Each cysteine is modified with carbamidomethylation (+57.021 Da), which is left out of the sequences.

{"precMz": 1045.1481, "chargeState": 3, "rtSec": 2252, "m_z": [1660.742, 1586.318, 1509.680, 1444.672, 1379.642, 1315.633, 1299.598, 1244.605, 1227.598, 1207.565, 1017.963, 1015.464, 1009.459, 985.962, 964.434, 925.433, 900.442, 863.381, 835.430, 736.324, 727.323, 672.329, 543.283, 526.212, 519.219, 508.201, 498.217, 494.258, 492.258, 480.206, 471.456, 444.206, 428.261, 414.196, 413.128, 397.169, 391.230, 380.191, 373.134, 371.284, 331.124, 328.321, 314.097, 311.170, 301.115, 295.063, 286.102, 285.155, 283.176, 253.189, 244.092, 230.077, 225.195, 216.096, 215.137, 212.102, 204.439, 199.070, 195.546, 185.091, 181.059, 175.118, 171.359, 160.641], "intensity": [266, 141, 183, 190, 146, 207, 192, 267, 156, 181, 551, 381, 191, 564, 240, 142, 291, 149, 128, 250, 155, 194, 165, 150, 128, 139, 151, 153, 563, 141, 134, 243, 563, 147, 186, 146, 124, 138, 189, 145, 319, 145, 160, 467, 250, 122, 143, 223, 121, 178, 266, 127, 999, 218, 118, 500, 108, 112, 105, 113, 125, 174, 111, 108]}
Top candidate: LGNEELTNDIPNVSEEATKDLDEN(+0.98)GM(+15.99)IR (highly likely)
Chemical formula: C128H209N35O54S
Calculated mass: 3132.4405 Da
Precursor error: -5.7 ppm
Bonds covered: 9 of 27
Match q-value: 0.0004
Protein: DNA-directed RNA polymerase subunit beta (rpoB, A5FIJ3)
Taxon: Flavobacterium johnsoniae
Neutral mass: 3132.422 Da
Order not fixed by the main ion series: L1-N3, E5-I10, P11-E16, A17-T18, K19-D20, L21-D22, E23-N24, G25-I27
Annotated peaks: 175.118 (y1), 285.155 (b3), 301.115 (GNE internal), 311.170 (PNV internal), 331.124 (TND internal), 373.134 (NEE internal), 397.169 (b4-NH3), 414.196 (b4), 428.261 (y4-CH4SO), 444.206 (LTND internal), 492.258 (y4), 526.212 (b5-NH3), 543.283 (y5-CH4SO), 672.329 (y6-CH4SO), 736.324 (y6), 900.442 (y8-CH4SO), 964.434 (y8), 985.962 (y18-CH4SO²⁺), 1009.459 (y18-NH3²⁺), 1015.464 (y9-CH4SO), 1017.963 (y18²⁺), 1207.565 (y10), 1244.605 (y11-CH4SO), 1379.642 (y12)

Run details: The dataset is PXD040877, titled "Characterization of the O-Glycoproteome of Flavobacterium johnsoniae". The sample derives from Flavobacterium johnsoniae UW101. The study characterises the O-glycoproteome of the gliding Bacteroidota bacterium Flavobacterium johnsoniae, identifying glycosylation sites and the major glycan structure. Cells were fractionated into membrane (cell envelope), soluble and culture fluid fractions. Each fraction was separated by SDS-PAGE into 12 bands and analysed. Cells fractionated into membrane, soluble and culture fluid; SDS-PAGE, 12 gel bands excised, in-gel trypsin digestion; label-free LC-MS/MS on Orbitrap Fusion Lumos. Experimental condition: strain: UW101; material: soluble fraction; extract: SDS-PAGE gel bands, trypsin digest. For digestion, trypsin was used. MS used: Orbitrap Fusion Lumos.